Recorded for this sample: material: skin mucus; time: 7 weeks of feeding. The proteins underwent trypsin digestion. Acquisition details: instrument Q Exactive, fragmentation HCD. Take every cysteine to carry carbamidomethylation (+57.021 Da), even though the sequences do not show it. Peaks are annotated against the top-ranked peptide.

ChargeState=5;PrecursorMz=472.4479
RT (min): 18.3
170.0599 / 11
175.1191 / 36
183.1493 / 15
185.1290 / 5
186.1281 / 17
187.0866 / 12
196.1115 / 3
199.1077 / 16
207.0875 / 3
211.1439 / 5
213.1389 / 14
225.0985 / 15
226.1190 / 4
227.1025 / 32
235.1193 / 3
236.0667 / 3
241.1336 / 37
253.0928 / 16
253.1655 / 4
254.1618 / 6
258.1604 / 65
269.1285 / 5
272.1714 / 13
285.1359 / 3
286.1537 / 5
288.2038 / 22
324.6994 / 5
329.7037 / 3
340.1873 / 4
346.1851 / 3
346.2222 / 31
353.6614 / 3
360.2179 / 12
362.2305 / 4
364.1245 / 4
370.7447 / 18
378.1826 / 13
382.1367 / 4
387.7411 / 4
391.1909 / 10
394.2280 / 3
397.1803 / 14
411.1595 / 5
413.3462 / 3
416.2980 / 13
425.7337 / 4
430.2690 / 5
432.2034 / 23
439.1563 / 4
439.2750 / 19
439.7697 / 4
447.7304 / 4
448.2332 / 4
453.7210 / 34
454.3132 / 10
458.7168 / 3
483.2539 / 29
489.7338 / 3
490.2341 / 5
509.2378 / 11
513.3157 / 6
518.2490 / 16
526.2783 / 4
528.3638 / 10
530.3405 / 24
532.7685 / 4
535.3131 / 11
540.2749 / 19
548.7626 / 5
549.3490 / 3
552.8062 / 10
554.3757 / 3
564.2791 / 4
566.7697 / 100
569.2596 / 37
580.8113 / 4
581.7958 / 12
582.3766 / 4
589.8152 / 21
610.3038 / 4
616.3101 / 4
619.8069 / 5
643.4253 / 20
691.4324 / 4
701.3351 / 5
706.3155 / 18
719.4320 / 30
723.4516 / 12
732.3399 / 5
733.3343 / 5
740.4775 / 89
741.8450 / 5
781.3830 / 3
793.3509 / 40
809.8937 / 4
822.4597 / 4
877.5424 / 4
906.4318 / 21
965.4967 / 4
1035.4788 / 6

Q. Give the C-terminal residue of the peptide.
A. Arginine [R].

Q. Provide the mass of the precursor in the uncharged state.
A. First m/z − 1.00728, then × 5: 2357.203 Da.

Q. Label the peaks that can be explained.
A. 740.4775 [y6] | 175.1191 [y1] | 719.4320 [b6] | 483.2539 [b8(2+)] | 530.3405 [y4] | 288.2038 [y2] | 906.4318 [b16-NH3(2+)] | 589.8152 [y10(2+)] | 643.4253 [y5] | 439.2750 [y7(2+)] | 540.2749 [b9(2+)] | 370.7447 [y6(2+)] | 416.2980 [y3] | 723.4516 [y6-NH3] | 581.7958 [b10-H2O(2+)] | 360.2179 [b6(2+)] | 535.3131 [int. LRQH] | 454.3132 [b4] | 513.3157 [y4-NH3] | 732.3399 [b13-H2O(2+)] | 185.1290 [b2] | 582.3766 [b5] | 439.1563 [int. GEDH] | 610.3038 [b16(3+)] | 364.1245 [int. EDH-H2O] | 877.5424 [y7] | 965.4967 [b8] | 382.1367 [int. EDH] | 362.2305 [y6-NH3(2+)] | 580.8113 [y10-H2O(2+)] | 425.7337 [b7(2+)] | 691.4324 [a6] | 554.3757 [a5]

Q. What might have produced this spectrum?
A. ALLRQHMDNTGEDHPLNKLR, probability 99%
Another precursor seems to contribute: WVPEISHHCPR (3+), giving 272.1714 [y2] | 286.1537 [b2] | 432.2034 [y3] | 569.2596 [y4] | 793.3509 [y6] | 1035.4788 [y8]